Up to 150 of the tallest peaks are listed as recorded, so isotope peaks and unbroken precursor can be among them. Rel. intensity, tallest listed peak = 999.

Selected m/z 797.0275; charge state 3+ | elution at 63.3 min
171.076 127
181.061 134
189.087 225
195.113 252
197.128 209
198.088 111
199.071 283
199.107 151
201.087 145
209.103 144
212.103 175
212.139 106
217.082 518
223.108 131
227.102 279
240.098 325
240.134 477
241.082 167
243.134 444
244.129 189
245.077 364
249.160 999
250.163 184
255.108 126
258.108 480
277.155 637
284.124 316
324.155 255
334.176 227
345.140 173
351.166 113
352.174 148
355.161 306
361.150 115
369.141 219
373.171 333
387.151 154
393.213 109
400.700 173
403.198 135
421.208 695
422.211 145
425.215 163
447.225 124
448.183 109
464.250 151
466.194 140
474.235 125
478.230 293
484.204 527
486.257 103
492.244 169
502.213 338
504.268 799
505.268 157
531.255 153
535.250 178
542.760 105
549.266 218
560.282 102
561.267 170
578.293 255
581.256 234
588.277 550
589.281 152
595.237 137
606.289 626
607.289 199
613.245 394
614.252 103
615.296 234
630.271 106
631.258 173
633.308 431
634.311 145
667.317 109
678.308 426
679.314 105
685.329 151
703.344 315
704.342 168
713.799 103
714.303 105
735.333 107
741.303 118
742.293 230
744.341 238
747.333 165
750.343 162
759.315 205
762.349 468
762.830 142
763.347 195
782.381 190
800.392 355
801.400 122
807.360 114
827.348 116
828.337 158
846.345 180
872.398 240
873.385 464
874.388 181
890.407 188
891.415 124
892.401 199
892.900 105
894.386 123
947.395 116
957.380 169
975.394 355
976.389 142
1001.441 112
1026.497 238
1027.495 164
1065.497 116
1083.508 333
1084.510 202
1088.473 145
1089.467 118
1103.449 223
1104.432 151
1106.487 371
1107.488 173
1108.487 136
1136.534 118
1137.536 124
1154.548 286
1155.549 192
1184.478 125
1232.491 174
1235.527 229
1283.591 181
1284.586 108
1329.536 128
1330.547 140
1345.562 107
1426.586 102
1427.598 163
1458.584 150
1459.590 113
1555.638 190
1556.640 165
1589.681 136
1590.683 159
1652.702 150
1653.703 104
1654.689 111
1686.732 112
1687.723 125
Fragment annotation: 189.087: internal ES-CO, 195.113: internal PP, 199.071: internal ES-H2O, 199.107: internal PE-CO, 201.087: internal AE, 212.103: internal GGP, 217.082: internal ES, 227.102: internal PE, 240.098: internal EQ-H2O, 243.134: y(2)-H2O, 244.129: internal KD, 245.077: internal DE, 249.160: a(2), 250.163: a(2) M+1, 258.108: internal EQ, 277.155: b(2), 284.124: internal PEG, 324.155: internal PPE, 334.176: b(3), 345.140: internal SEQ, 355.161: internal PEGA, 369.141: internal EQE-H2O, 373.171: internal EKD, 387.151: internal EQE, 393.213: a(4), 403.198: b(4)-H2O, 421.208: b(4), 422.211: b(4) M+1, 464.250: a(5), 474.235: b(5)-H2O, 478.230: internal PPPEG, 484.204: internal PEGAE, 486.257: y(4)-H2O, 492.244: b(5), 502.213: internal EEKD, 504.268: y(4), 505.268: y(4) M+1, 531.255: b(6)-H2O, 549.266: b(6), 578.293: a(7), 581.256: internal PPEGAE, 588.277: b(7)-H2O, 589.281: b(7)-H2O M+1, 606.289: b(7), 607.289: b(7) M+1, 615.296: y(5)-H2O, 633.308: y(5), 634.311: y(5) M+1, 685.329: b(8)-H2O, 703.344: b(8), 704.342: b(8) M+1, 744.341: y(6)-H2O, 762.349: y(6), 763.347: y(6) M+1, 782.381: b(9)-H2O, 800.392: b(9), 801.400: b(9) M+1, 872.398: y(7)-H2O, 873.385: y(7)-NH3, 874.388: y(7)-NH3 M+1, 890.407: y(7), 891.415: y(7) M+1, 892.401: y(16)²⁺, 892.900: y(16)²⁺ M+1, 1001.441: y(8)-H2O, 1026.497: b(11), 1027.495: b(11) M+1, 1065.497: b(12)-H2O, 1083.508: b(12), 1084.510: b(12) M+1, 1088.473: y(9)-H2O, 1089.467: y(9)-H2O M+1, 1106.487: y(9), 1107.488: y(9) M+1, 1108.487: y(9) M+2, 1136.534: b(13)-H2O, 1137.536: b(13)-H2O M+1, 1154.548: b(13), 1155.549: b(13) M+1, 1235.527: y(10), 1283.591: b(14), 1284.586: b(14) M+1, 1589.681: y(14), 1590.683: y(14) M+1, 1686.732: y(15), 1687.723: y(15) M+1
Ranking:
- LYGSAGGPPPEGAESEQEEKDEL	0.99
Mass error: +0.1 ppm
Explained intensity: 69%
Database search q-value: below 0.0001
Residues whose order the peaks leave open: L1-Y2, P10-E11, S15-E16, K20-L23

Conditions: Taxonomy: Dicentrarchus labrax. Conditions of this sample: material: liver; time: 85 days of feeding. Protease: trypsin. Run on Q Exactive.